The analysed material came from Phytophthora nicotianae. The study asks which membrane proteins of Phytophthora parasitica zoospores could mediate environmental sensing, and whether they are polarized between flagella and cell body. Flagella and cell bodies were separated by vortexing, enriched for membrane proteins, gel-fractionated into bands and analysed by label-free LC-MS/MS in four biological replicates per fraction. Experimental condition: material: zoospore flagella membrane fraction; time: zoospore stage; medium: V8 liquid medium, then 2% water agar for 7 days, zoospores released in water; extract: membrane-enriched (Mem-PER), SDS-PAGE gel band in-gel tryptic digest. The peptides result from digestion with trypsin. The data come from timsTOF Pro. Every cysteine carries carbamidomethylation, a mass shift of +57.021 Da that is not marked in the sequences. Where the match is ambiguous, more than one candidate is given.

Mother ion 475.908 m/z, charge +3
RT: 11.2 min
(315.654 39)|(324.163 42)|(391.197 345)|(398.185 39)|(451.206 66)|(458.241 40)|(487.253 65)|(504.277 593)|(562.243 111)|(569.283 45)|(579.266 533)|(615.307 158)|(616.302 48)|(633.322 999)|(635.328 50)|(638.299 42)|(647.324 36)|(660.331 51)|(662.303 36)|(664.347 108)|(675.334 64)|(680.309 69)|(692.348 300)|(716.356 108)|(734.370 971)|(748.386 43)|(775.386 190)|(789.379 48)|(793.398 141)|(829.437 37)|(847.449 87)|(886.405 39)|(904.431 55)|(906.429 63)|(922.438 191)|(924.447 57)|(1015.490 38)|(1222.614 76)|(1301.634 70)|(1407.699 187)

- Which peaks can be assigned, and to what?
  y5 633.32, y6 734.37, y4 504.28, b5 579.27, y3 391.20, b6 692.35, b8 922.44, b7-H2O 775.39, y5-H2O 615.31, b7 793.40, b5-NH3 562.24, y6-H2O 716.36, y7 847.45, y10-H2O 1222.61, b4 451.21, y4-NH3 487.25, b8-H2O 904.43, y5-NH3 616.30, y7-H2O 829.44

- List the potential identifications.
  ANHQQLTELTDR [99%]

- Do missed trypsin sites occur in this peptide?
  No.